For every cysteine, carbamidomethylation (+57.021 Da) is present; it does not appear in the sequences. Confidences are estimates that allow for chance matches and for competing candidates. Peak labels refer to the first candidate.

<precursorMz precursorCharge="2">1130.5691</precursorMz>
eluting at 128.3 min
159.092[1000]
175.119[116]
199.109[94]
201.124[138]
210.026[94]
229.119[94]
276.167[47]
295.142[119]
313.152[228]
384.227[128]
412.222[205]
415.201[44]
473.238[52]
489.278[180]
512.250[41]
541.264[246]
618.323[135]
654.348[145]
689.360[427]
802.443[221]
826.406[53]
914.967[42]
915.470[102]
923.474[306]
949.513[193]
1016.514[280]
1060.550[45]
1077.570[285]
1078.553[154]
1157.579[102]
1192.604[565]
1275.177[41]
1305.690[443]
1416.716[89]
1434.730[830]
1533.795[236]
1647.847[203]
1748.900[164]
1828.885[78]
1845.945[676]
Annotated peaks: y(1) at 175.119 | y(2) at 276.167 | y(4) at 489.278 | y(5) at 618.323 | y(6) at 689.360 | y(7) at 802.443 | y(8) at 949.513 | y(9) at 1077.570 | y(10) at 1192.604 | y(11) at 1305.690 | y(12) at 1434.730 | y(13) at 1533.795 | y(14) at 1647.847 | y(15) at 1748.900 | y(16) at 1845.945 | y(16)²⁺ at 923.474 | y(17)²⁺ at 1016.514 | b(2) at 229.119 | b(3) at 415.201 | b(4) at 512.250 | b(7) at 826.406 | y(9)-NH3 at 1060.550 | y(12)-H2O at 1416.716 | y(16)-NH3²⁺ at 914.967 | a(2) at 201.124 | internal PT at 199.109 | internal PTN-H2O at 295.142 | internal PTN at 313.152 | internal PTNV at 412.222 | internal PTNVE at 541.264 | internal PTNVEI at 654.348 | imm W at 159.092
Candidate: DIWPTNVEIDQFIAENVTR
Estimated confidence: 99%
Modified residues: none
Chemical formula: C101H154N26O33
Mass error: +2.9 ppm
Matched intensity: 91%
Backbone bonds with an ion: 16 of 18
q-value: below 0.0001
Measured neutral mass: 2259.124 Da
Order taken from the database: D1-I2, N16-V17

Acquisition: Digestion was done with trypsin. Instrument = Q Exactive.